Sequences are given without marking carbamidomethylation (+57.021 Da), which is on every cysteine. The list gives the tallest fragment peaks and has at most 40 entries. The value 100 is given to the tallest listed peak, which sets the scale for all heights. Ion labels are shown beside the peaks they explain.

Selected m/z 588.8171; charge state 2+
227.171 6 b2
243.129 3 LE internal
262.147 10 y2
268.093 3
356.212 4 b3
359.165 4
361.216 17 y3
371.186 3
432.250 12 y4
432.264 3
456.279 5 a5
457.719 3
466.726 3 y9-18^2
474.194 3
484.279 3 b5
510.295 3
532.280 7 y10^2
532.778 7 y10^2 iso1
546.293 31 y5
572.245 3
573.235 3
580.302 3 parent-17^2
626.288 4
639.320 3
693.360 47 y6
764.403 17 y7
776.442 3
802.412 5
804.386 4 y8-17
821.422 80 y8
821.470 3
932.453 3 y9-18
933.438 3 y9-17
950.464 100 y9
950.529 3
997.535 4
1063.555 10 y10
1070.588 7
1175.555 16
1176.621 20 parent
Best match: ILEGAFNAVSR (near certain)
Calculated mass: 1175.6299 Da
Explained intensity: 84%
Backbone bonds with an ion: 9 of 10
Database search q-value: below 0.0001

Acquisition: Digest: trypsin.